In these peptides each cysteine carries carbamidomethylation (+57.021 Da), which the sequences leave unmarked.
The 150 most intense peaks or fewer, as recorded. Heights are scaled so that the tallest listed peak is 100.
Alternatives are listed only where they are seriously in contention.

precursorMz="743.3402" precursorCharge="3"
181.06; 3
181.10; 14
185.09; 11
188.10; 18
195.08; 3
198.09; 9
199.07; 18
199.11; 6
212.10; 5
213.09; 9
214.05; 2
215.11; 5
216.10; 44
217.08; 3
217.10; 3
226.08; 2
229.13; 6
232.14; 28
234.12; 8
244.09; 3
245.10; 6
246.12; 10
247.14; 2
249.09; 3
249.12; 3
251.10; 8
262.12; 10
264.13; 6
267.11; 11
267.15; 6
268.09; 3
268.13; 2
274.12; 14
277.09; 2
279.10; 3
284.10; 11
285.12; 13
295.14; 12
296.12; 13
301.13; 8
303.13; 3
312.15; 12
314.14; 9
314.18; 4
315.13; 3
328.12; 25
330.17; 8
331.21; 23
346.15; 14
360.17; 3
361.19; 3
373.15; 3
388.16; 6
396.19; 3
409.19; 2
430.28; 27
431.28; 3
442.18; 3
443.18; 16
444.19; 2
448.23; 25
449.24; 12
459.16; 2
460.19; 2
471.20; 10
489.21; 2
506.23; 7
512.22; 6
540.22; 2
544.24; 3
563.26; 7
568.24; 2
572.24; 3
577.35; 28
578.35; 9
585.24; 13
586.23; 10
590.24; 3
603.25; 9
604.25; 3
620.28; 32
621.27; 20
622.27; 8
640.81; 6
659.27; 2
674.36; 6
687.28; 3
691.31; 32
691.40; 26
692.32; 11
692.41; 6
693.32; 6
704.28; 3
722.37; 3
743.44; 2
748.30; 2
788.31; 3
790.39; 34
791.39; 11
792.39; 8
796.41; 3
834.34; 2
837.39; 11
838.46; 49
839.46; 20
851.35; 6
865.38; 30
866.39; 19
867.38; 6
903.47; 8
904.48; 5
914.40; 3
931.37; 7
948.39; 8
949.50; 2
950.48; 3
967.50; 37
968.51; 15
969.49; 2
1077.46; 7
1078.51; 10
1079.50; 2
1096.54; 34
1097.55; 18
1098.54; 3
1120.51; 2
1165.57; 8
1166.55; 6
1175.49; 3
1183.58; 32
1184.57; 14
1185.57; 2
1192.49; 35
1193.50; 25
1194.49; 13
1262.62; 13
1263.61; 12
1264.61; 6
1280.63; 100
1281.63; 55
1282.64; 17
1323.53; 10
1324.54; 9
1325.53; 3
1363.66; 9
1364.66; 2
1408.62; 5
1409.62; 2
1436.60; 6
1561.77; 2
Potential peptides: {"NTSWNPTM[Oxidation]PSEEFNFVVGR": "confident, 99%"}
Calculated monoisotopic mass: 2227.0004 Da; Precursor mass error: -0.7 ppm; Matched intensity: 58%; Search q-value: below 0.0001; Order not shown by the fragments: N1-T2, P6-M8, F13-N14, G18-R19
Peak annotations: 181.10 [int. PT-H2O] | 185.09 [int. PS] | 188.10 [a_2] | 198.09 [b_2-H2O] | 199.07 [b_2-NH3] | 199.11 [int. PT] | 212.10 [int. NP] | 215.11 [y_2-NH3] | 216.10 [b_2] | 217.08 [int. SE] | 217.10 [int. M[Oxidation]P-CO] | 232.14 [y_2] | 234.12 [int. FN-CO] | 245.10 [int. M[Oxidation]P] | 246.12 [int. SW-CO] | 247.14 [int. FV] | 249.09 [int. TM[Oxidation]] | 262.12 [int. FN] | 274.12 [int. SW] | 285.12 [b_3-H2O] | 296.12 [int. PSE-H2O] | 301.13 [int. WN] | 303.13 [b_3] | 314.14 [int. PSE] | 314.18 [y_3-NH3] | 331.21 [y_3] | 346.15 [int. PTM[Oxidation]] | 361.19 [int. NFV] | 388.16 [int. SWN] | 409.19 [int. FNF] | 430.28 [y_4] | 431.28 [y_4 M+1] | 443.18 [int. PSEE] | 460.19 [int. NPTM[Oxidation]] | 471.20 [b_4-H2O] | 489.21 [b_4] | 577.35 [y_5] | 578.35 [y_5 M+1] | 585.24 [b_5-H2O] | 603.25 [b_5] | 640.81 [y_11++] | 659.27 [int. PTM[Oxidation]PSE] | 674.36 [y_6-NH3] | 704.28 [int. PSEEFN] | 838.46 [y_7] | 839.46 [y_7 M+1] | 931.37 [b_8-NH3] | 948.39 [b_8] | 949.50 [y_8-H2O] | 950.48 [y_8-NH3] | 967.50 [y_8] | 968.51 [y_8 M+1] | 1096.54 [y_9] | 1097.55 [y_9 M+1] | 1098.54 [y_9 M+2] | 1165.57 [y_10-H2O] | 1166.55 [y_10-NH3] | 1183.58 [y_10] | 1184.57 [y_10 M+1] | 1185.57 [y_10 M+2] | 1262.62 [y_11-H2O] | 1263.61 [y_11-H2O M+1] | 1264.61 [y_11-H2O M+2] | 1280.63 [y_11] | 1281.63 [y_11 M+1] | 1282.64 [y_11 M+2] | 1363.66 [y_12-CH4SO] | 1364.66 [y_12-CH4SO M+1] | 1561.77 [y_14-CH4SO]

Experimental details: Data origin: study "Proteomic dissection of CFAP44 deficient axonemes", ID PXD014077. Derived from Leishmania mexicana MHOM/GT/2001/U1103. Digestion was done with trypsin. These are HCD spectra acquired on Q Exactive.